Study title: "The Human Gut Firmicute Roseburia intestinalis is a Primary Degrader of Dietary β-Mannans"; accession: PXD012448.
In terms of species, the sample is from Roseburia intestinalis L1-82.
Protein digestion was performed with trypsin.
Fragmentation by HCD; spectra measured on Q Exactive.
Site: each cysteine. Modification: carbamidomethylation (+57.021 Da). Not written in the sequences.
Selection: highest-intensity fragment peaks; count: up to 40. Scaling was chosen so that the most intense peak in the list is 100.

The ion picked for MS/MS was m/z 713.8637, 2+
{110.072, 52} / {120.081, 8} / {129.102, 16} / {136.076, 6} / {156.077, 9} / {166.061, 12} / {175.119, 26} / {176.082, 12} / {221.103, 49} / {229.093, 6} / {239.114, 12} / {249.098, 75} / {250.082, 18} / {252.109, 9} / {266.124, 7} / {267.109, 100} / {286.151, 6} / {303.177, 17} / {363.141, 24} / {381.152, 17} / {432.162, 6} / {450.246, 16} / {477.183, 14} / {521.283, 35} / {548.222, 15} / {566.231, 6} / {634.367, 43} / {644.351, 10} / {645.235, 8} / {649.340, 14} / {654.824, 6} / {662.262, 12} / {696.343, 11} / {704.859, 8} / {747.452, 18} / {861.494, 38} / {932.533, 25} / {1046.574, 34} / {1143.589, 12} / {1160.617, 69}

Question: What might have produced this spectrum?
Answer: {"EHNNANIIAFGAR": 0.99}

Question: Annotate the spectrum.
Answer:
110.07  Imm-H
120.08  Imm-F
175.12  y1
229.09  NN internal
239.11  a2
249.10  b2-H2O
252.11  HN internal
267.11  b2
286.15  y3-NH3
303.18  y3
363.14  b3-H2O
381.15  b3
450.25  y4
477.18  b4-H2O
521.28  y5
548.22  b5-H2O
566.23  b5
634.37  y6
649.34  y12(2+)
662.26  b6-H2O
704.86  p-H2O(2+)
747.45  y7
861.49  y8
932.53  y9
1046.57  y10
1143.59  y11-NH3
1160.62  y11